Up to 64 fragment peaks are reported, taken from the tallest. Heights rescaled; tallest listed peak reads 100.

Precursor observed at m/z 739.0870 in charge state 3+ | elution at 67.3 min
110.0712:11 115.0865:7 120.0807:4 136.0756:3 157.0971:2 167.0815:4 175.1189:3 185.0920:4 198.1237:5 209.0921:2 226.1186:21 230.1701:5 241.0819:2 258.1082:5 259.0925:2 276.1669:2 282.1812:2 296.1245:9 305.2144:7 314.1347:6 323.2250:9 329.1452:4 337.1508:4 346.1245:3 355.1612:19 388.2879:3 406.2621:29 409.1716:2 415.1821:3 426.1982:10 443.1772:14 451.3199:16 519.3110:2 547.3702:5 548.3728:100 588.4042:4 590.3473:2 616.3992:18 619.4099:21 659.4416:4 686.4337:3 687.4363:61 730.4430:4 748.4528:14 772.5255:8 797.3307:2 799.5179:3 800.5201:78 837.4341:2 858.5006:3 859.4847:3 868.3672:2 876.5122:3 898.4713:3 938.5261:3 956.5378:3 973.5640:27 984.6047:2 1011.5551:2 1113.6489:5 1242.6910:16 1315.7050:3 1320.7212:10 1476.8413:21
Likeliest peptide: (tmtpro)-TPLALPSEEPQEAPK(tmtpro), probability 99%
Mods: a TMTpro tag on the N-terminus and a TMTpro tag on K15
Formula: C87[13C]14H165N19[15N]4O31
Calculated monoisotopic mass: 2214.2393 Da
Error: -0.1 ppm
Explained intensity: 82%
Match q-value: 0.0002
Species: Rattus norvegicus
Residues whose order the peaks leave open: P2-L3, P6-S7
Peak labels: 157.0971 (int PS-CO); 167.0815 (int PS-H2O); 185.0920 (int PS); 198.1237 (int PQ-CO); 226.1186 (int PQ); 241.0819 (int EE-H2O); 258.1082 (int QE); 259.0925 (int EE); 282.1812 (int PLA); 296.1245 (int PSE-H2O); 305.2144 (whole tag); 314.1347 (int PSE); 329.1452 (int QEA); 337.1508 (int EPQ-H2O); 346.1245 (int SEE); 355.1612 (int EPQ); 406.2621 (b1); 426.1982 (int PQEA); 443.1772 (int PSEE); 451.3199 (y1); 548.3728 (y2); 588.4042 (a3); 616.3992 (b3); 619.4099 (y3); 659.4416 (a4); 687.4363 (b4); 730.4430 (y4-H2O); 748.4528 (y4); 772.5255 (a5); 800.5201 (b5); 858.5006 (y5-H2O); 859.4847 (y5-NH3); 876.5122 (y5); 956.5378 (y6-NH3); 973.5640 (y6); 984.6047 (b7); 1113.6489 (b8); 1242.6910 (b9)

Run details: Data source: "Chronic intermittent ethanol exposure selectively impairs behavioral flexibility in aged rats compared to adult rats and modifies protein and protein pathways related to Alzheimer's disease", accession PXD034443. The sample comes from Rattus norvegicus. Recorded for this sample: material: hippocampus; time: young adult (8 weeks old at start); tmt mix: ethanol gavage and water gavage rats; fraction: 22. Peptides were produced with trypsin as the protease. Recorded on Q Exactive HF.